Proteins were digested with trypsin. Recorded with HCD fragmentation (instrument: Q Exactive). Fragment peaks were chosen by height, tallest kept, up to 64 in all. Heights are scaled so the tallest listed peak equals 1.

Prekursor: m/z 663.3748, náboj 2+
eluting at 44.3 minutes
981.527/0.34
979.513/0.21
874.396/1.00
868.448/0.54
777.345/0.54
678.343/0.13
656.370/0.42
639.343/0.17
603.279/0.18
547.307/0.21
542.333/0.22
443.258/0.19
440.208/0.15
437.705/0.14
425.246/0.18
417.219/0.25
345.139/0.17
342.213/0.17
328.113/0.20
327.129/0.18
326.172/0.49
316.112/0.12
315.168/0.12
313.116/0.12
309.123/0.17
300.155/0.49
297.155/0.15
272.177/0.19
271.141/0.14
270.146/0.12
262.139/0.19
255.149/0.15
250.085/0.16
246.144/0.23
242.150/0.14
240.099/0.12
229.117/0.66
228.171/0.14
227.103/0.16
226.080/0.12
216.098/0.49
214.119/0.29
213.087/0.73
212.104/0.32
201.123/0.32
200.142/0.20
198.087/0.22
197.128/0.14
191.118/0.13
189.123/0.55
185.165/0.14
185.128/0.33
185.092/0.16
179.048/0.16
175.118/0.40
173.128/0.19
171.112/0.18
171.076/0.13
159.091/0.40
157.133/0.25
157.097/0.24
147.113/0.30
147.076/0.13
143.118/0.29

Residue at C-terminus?
Leucine or isoleucine [L/I].

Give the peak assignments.
* 189.123 = y2+
* 246.144 = y3+
* 228.171 = b2+
* 342.213 = b3+
* 443.258 = b4+
* 542.333 = b5+
* 656.370 = b6+
* 868.448 = b8+
* 981.527 = b9+
* 171.112 = y2-H2O+
* 425.246 = b4-H2O+
* 639.343 = b6-NH3+

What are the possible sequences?
VKNTVNPDIVGGL
Posterior probability: 99%